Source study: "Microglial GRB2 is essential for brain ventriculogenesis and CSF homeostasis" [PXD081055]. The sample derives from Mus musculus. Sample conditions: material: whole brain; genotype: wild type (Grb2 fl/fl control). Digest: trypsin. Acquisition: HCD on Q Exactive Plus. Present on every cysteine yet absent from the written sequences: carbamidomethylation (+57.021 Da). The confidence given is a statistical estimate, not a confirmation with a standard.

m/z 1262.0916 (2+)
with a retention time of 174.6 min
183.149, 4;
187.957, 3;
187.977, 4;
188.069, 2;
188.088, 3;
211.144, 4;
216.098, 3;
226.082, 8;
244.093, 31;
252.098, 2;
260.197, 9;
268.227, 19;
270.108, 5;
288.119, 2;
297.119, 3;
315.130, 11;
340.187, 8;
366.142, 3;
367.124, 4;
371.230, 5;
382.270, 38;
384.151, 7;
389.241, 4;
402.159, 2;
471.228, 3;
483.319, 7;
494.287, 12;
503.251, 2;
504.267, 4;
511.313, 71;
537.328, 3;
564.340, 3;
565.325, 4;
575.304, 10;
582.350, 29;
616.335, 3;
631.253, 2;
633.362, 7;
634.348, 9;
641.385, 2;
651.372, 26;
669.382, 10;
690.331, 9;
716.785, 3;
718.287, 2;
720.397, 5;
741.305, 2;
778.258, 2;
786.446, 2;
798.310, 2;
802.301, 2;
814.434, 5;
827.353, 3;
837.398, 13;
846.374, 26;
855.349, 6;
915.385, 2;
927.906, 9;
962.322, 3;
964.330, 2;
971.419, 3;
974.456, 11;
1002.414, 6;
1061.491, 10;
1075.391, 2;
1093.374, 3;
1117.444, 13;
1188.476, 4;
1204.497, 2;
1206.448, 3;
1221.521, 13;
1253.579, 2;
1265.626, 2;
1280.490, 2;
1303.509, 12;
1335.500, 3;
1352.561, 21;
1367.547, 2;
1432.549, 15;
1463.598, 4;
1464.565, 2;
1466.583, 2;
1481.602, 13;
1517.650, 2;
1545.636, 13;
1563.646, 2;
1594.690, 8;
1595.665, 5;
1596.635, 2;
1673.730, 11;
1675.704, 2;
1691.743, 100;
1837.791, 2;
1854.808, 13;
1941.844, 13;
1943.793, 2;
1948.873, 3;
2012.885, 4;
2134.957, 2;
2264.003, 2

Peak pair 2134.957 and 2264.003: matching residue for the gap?
The gap amounts to 129.046; the matching residue is glutamate (E) at residue mass 129.043.

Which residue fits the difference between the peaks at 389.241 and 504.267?
The gap amounts to 115.026; the matching residue is aspartate (D) at residue mass 115.027.

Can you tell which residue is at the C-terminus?
Lysine (K).

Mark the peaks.
y(2) at 260.197, y(3) at 389.241, y(4) at 504.267, y(5) at 575.304, y(6) at 690.331, y(7) at 837.398, y(8) at 974.456, y(9) at 1061.491, y(10) at 1221.521, y(11) at 1352.561, y(12) at 1481.602, y(12)²⁺ at 741.305, y(13) at 1594.690, y(14) at 1691.743, y(14)²⁺ at 846.374, y(15) at 1854.808, y(15)²⁺ at 927.906, y(16) at 1941.844, y(16)²⁺ at 971.419, y(17) at 2012.885, b(1) at 268.227, b(2) at 382.270, b(3) at 511.313, b(4) at 582.350, b(5) at 669.382, b(15) at 1948.873, b(17) at 2134.957, b(18) at 2264.003, y(3)-H2O at 371.230, y(10)-NH3 at 1204.497, y(12)-H2O at 1463.598, y(14)-H2O at 1673.730, y(15)-NH3 at 1837.791, b(3)-NH3 at 494.287, b(4)-H2O at 564.340, b(4)-NH3 at 565.325, b(5)-H2O at 651.372, b(6)-H2O at 814.434, a(3) at 483.319, a(5) at 641.385, precursor-NH3²⁺ at 1253.579, int. PL-CO at 183.149, int. PL at 211.144, int. NE-CO at 216.098, int. NE-H2O at 226.082, int. NE at 244.093, int. EAS-H2O at 270.108, int. EAS at 288.119, int. NEA-H2O at 297.119, int. NEA at 315.130, int. PLE at 340.187, int. NEAS at 402.159, int. PLEM at 471.228, int. YPLE at 503.251, int. PLEMCS at 718.287

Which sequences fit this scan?
[+210.1984]-GNEASYPLEMCSHFDADEIK
Match probability: 90%

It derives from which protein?
Calcineurin subunit B type 1 (Ppp3r1, Q63810), residues 2 to 21.

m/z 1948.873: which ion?
At m/z 1948.873 the ion is b(15), which denotes the first 15 residues (GNEASYPLEMCSHFD), charge 1+.

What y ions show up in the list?
y2, y3, y4, y5, y6, y7, y8, y9, y10, y11, y12, y13, y14, y15, y16 and y17.